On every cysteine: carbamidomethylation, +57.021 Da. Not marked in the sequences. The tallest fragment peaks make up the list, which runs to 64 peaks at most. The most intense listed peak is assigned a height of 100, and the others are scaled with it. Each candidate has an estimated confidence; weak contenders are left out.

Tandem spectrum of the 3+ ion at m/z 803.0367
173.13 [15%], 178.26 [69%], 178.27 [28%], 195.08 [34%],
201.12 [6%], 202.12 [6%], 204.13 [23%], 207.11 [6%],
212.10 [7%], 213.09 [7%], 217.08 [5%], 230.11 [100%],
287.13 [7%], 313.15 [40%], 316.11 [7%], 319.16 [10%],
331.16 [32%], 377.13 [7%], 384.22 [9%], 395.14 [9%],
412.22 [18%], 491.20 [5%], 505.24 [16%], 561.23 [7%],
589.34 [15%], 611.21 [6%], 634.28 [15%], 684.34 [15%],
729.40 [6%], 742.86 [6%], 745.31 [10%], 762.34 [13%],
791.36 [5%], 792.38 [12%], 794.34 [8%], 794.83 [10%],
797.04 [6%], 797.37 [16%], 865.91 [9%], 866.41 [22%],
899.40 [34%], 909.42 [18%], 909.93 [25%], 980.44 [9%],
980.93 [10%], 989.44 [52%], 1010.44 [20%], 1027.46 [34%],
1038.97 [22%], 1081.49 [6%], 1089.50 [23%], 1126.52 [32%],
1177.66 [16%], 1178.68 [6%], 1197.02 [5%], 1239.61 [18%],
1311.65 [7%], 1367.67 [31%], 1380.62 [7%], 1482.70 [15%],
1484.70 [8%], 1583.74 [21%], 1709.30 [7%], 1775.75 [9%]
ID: TQTVCSFTDGALVQHQEWDGK 99%
Chemical formula: C103H155N29O36S
Theoretical neutral mass: 2406.0910 Da
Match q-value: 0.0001
Observed mass: 2406.088 Da
Order not shown by the fragments: T1-Q2, G10-A11, G20-K21
Annotation: {"173.13": "internal-TV-28", "201.12": "internal-TV", "202.12": "a(2)", "204.13": "y(2)", "212.10": "b(2)-18", "213.09": "b(2)-17", "217.08": "internal-TD", "230.11": "b(2)", "313.15": "b(3)-18", "319.16": "y(3)", "331.16": "b(3)", "377.13": "internal-CSF-18", "395.14": "internal-CSF", "412.22": "b(4)-18", "505.24": "y(4)", "634.28": "y(5)", "684.34": "y(12)(2+)", "745.31": "y(6)-17", "762.34": "y(6)", "792.38": "y(14)(2+)", "797.04": "precursor-18(3+)", "797.37": "precursor-17(3+)", "865.91": "y(15)(2+)", "899.40": "y(7)", "909.42": "y(16)(2+)", "909.93": "y(16)(2+) 13C", "980.44": "y(17)-18(2+)", "980.93": "y(17)-17(2+)", "989.44": "y(17)(2+)", "1010.44": "y(8)-17", "1027.46": "y(8)", "1038.97": "y(18)(2+)", "1089.50": "y(19)(2+)", "1126.52": "y(9)", "1239.61": "y(10)", "1367.67": "y(12)", "1482.70": "y(13)", "1583.74": "y(14)"}

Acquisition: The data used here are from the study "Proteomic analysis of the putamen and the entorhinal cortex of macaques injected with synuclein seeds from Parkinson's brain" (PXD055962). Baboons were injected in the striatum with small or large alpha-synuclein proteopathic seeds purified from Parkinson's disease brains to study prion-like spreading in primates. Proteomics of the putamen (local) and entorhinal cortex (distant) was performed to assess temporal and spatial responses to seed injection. Sample conditions: organism: Papio (baboon). Proteolytic enzyme: trypsin. Measured on Orbitrap Fusion Lumos (HCD).